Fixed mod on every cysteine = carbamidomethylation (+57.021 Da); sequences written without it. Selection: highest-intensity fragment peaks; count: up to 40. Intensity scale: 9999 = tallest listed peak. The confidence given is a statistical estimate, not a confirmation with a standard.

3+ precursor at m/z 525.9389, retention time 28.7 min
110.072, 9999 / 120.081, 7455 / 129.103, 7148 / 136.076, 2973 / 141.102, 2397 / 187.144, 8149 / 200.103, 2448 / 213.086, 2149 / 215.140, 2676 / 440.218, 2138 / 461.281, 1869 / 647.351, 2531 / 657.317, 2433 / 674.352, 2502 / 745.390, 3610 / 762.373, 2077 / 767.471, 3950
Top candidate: TLEGGPYIAQEAQAK (0.60) / none of these (0.40)
Measured neutral mass: 1574.795 Da
Ion assignments:
187.144 a2
129.103 y1-H2O
745.390 y7
136.076 Y immonium
215.140 b2
674.352 y6
657.317 y6-NH3
440.218 b5-H2O

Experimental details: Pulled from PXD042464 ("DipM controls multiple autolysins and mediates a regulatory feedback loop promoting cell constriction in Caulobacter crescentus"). In terms of species, the sample is from Caulobacter vibrioides. Sample conditions: strain: NA1000 derivative; material: cells; extract: anti-FLAG co-immunoprecipitation after formaldehyde crosslinking. Proteins were digested with trypsin. Tandem mass spectra were obtained on Q Exactive Plus by means of HCD fragmentation.